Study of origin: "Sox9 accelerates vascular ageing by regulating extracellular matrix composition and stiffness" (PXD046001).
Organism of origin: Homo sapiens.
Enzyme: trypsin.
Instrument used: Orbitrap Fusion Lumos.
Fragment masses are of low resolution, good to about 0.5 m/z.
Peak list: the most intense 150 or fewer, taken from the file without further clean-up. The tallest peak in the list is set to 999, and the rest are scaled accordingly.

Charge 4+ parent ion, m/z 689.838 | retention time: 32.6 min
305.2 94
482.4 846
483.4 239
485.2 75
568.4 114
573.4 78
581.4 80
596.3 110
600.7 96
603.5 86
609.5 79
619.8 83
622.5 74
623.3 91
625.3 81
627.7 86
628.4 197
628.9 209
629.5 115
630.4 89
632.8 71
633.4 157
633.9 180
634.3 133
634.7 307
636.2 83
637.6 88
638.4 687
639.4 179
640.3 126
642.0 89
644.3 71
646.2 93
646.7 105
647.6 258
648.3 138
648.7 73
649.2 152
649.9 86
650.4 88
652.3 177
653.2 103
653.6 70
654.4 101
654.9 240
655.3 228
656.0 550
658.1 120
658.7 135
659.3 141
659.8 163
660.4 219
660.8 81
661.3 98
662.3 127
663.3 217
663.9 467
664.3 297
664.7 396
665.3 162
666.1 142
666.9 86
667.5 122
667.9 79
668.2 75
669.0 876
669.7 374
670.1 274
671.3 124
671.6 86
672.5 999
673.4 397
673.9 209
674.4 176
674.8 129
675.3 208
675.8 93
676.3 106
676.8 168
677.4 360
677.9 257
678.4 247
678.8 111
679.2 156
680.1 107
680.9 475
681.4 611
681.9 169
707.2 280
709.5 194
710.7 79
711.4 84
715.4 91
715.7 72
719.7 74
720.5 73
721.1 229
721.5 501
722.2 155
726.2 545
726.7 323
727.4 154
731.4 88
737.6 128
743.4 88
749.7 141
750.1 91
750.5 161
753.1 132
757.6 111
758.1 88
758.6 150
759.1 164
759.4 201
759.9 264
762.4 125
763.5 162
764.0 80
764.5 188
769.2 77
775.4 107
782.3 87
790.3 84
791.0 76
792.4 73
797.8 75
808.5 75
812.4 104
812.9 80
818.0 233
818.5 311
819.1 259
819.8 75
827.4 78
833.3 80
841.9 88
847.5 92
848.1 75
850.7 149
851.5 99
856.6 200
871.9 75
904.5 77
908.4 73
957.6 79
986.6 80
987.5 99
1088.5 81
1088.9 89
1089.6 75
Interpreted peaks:
482.4: y4
581.4: y5 +V
638.4: y6 +G
709.5: y7 +A
856.6: y8 +F
957.6: y9 +T
818.5: y22+++
305.2: b2 +(cam)-C(cam)S
596.3: b4 +YQ
1088.5: b19++
726.2: b19+++
483.4: y4 13C
639.4: y6 13C
Top hit: (cam)-C(cam)SYQPTM(ox)EGVHTVHVTFAGVPIPR (0.65) or C(cam)SYQPTM(ox)EGVHTVH(cam)VTFAGVPIPR (0.05)
The site of the modification is ambiguous.
Precursor neutral mass: 2755.323 Da